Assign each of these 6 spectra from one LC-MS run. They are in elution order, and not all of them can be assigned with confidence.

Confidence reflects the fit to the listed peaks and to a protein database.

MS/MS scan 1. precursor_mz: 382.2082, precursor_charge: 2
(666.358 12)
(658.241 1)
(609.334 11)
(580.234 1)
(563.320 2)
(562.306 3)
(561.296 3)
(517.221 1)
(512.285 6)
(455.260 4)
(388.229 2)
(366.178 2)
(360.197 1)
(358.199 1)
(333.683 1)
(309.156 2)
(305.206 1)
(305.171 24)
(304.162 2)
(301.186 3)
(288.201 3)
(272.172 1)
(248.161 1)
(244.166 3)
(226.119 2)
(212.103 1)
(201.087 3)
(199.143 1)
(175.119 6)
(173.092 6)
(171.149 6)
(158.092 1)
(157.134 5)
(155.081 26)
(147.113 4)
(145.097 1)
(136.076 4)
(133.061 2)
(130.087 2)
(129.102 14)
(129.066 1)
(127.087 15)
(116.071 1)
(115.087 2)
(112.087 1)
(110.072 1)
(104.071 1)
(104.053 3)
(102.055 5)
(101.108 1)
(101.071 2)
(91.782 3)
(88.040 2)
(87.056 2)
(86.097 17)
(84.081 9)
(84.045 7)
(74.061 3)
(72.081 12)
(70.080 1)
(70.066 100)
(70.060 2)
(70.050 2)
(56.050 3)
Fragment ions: nothing assigned
Call: no confident match

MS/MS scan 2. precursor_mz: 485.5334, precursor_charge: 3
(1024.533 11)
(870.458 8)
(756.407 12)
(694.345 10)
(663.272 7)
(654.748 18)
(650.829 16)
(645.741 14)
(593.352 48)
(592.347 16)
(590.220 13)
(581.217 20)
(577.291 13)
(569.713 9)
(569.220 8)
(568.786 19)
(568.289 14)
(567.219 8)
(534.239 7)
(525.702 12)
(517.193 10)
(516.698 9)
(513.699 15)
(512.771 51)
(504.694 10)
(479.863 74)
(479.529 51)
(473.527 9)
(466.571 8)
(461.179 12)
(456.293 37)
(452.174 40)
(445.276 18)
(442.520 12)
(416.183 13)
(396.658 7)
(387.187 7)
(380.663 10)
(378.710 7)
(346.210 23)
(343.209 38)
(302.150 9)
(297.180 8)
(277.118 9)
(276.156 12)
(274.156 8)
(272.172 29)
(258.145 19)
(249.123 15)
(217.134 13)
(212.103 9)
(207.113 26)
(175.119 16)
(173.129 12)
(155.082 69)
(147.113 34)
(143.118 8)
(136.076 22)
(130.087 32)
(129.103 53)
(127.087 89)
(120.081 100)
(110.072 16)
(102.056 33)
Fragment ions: 479.863 (parent-NH3³⁺); 129.103 (y1-H2O); 479.529 (parent-H2O³⁺); 147.113 (y1); 102.056 (a1); 130.087 (y1-NH3); 258.145 (y2-H2O); 513.699 (y8²⁺); 442.520 (y11³⁺); 276.156 (y2); 504.694 (y8-H2O²⁺); 569.713 (y9-NH3²⁺); 569.220 (y9-H2O²⁺); 663.272 (y11²⁺); 387.187 (y3-H2O); 534.239 (y4)
Call: EGLELPEDEEEK, carrying a calcium ion in place of two protons (+37.947 Da) at an undetermined site
Certainty: uncertain, 40%

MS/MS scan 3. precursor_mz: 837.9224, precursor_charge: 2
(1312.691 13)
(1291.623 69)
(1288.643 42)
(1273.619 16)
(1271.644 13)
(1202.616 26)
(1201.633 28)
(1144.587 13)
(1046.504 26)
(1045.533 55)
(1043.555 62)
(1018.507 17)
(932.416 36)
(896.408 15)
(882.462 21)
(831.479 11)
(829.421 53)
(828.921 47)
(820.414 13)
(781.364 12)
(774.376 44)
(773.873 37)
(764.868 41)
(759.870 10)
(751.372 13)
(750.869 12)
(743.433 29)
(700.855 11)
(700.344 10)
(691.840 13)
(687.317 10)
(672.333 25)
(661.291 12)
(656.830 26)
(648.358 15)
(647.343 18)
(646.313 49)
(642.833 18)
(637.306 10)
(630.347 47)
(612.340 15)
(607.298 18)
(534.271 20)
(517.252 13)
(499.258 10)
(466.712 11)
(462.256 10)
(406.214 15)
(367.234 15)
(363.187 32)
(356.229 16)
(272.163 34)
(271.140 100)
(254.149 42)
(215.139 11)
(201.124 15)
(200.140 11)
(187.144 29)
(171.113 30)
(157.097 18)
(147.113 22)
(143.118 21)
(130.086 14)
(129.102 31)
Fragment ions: 271.140 (b3); 1291.623 (y13); 829.421 (parent-H2O²⁺ isotope); 646.313 (y13²⁺); 630.347 (y6); 828.921 (parent-H2O²⁺); 932.416 (b10); 363.187 (y3); 129.102 (a2); 171.113 (int(AV)); 743.433 (y7); 147.113 (y1); 143.118 (int(AV-CO)); 157.097 (b2); 1273.619 (y13-H2O); 612.340 (y6-H2O); 896.408 (y8); 130.086 (y1-NH3); 751.372 (y15-H2O²⁺ isotope); 750.869 (y15-H2O²⁺); 462.256 (y4); 637.306 (y13-H2O²⁺)
Call: GVNLPGAAVDLPAVSEK + a calcium ion in place of two protons (+37.947 Da) (site open)
Certainty: probable, 90%

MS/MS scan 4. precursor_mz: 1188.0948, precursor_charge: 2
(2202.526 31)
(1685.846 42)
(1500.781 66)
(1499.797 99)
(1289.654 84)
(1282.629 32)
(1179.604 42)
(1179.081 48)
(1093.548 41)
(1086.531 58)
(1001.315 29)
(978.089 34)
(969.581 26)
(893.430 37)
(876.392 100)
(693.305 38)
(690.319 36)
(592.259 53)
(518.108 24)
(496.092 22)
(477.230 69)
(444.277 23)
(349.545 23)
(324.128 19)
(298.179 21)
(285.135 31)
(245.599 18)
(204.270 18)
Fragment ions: 876.392 (b7); 1499.797 (y14); 1289.654 (y12); 477.230 (y4); 1086.531 (b9); 592.259 (y5); 1179.081 (parent-H2O²⁺); 1685.846 (y16); 1093.548 (y10); 693.305 (y6); 893.430 (y8); 690.319 (b5); 1282.629 (b11); 285.135 (int(FH)); 298.179 (int(PVT)); 324.128 (int(HGE))
Call: EIYFHGEPIPVTVTVTN[Deamidated]NTDK
Certainty: probable, 90%
Precursor mass error: +2.4 ppm | Intensity explained: 69% | Bond coverage: 8 of 20 | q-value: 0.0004

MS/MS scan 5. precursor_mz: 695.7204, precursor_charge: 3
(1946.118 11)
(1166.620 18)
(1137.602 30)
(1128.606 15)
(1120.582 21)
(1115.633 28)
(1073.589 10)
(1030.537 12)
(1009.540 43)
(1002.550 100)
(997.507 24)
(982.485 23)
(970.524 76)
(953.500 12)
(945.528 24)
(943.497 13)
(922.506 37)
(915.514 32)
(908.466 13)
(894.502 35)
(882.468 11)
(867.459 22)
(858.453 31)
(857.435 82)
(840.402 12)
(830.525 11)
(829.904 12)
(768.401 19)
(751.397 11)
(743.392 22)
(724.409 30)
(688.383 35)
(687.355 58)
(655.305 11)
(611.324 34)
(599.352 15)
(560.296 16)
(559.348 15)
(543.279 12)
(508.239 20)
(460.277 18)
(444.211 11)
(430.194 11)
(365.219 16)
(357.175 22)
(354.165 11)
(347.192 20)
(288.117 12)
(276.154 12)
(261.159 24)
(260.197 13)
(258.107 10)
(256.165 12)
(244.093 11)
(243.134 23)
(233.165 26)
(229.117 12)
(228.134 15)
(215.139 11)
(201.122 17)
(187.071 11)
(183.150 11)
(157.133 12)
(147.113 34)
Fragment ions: 1002.550 (y10); 857.435 (b7); 970.524 (b8); 688.383 (y6); 147.113 (y1); 915.514 (y9); 1115.633 (y11); 357.175 (int(GGLE)); 743.392 (b6); 347.192 (y3); 460.277 (y4); 228.134 (int(GGL)); 559.348 (y5); 276.154 (y2); 953.500 (b8-NH3); 840.402 (b7-NH3); 430.194 (int(LSDN))
Call: [Carbamidomethyl]-KLELSDNIISGGLEVLAEK
Certainty: uncertain, 55%
Competing matches: KLE[Carbamidomethyl]LSDNIISGGLEVLAEK (outside chance, 5%); KLELSD[Carbamidomethyl]NIISGGLEVLAEK (outside chance, 5%)

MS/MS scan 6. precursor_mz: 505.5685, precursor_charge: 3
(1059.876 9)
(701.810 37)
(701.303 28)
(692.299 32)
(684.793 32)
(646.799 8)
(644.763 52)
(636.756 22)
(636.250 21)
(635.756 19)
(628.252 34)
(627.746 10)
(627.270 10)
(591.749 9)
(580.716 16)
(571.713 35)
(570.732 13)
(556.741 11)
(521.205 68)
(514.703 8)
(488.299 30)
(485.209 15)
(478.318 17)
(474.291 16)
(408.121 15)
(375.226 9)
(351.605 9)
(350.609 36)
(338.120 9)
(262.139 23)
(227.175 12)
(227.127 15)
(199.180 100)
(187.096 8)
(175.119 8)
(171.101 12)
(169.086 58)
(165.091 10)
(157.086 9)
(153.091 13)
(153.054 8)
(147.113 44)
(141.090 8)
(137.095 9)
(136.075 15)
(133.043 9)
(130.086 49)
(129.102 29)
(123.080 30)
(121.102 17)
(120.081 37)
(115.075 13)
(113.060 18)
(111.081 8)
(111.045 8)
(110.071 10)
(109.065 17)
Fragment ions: 199.180 (a2); 644.763 (y10²⁺); 130.086 (y1-NH3); 147.113 (y1); 701.810 (y11²⁺ isotope); 692.299 (y11-H2O²⁺); 129.102 (y1-H2O); 701.303 (y11²⁺); 262.139 (y2); 636.756 (y10-NH3²⁺ isotope); 636.250 (y10-NH3²⁺); 635.756 (y10-H2O²⁺); 474.291 (y4); 227.175 (b2); 627.270 (y5); 375.226 (y3); 133.043 (imm(C(cam)))
Call: LIC[Carbamidomethyl]C[Carbamidomethyl]DILDVLDK with a calcium ion in place of two protons (+37.947 Da); the site is not settled
Certainty: probable, 90%

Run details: The sample was obtained from Mus musculus. Retinal proteomes of inherited retinal degeneration mouse models were compared with age- and sex-matched wild-type mice to find shared disease pathways and possible drug targets in retinitis pigmentosa. This set holds the rd10 cohort reared in darkness to postnatal day 28, then moved to cyclic light and sampled at postnatal day 38, with 6 rd10 and 6 wild-type retinas analysed by data-dependent acquisition. Sample details: material: retina; genotype: wild type; health: healthy; time: postnatal day 38; setting: dark rearing to postnatal day 28, then cyclic light rearing for 9 days; sex: female. Proteins were proteolysed with trypsin. Acquired on Q Exactive with HCD.